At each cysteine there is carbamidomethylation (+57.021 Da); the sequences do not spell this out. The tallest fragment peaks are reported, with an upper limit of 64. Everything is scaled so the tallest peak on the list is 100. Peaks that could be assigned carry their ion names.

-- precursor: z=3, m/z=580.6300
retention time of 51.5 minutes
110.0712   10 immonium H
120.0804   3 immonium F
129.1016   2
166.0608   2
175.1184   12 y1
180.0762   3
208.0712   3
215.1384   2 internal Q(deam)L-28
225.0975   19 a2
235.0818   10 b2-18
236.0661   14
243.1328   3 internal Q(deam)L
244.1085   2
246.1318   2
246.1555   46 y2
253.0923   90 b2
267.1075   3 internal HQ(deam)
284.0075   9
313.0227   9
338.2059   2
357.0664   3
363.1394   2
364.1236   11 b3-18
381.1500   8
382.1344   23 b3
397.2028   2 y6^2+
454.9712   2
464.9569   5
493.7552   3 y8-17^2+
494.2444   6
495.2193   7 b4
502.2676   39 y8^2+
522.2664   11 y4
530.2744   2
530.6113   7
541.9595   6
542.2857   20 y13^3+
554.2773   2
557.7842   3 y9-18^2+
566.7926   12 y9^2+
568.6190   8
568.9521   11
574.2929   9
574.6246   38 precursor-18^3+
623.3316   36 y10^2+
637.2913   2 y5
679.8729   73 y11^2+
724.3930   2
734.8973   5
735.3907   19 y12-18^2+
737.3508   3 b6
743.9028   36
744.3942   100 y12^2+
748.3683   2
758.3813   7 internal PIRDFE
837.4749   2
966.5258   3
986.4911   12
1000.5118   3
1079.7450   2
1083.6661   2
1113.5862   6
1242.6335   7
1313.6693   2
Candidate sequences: {"DHQ(deam)LLEPIRDFEAR": "good, 90%", "DHQLLEPIRDFEAR selected as M+1": "speculative, 10%"}
Modified residues: deamidation on Q3; Share of listed intensity explained: 75%; Backbone bonds with an ion: 11 of 13; From protein: Tripartite motif-containing protein 29 (TRIM29, Q14134); Residues: 210-223; Taxon: Homo sapiens

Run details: This sample is of Homo sapiens origin. Protease used: trypsin. Note that fragmentation was by HCD.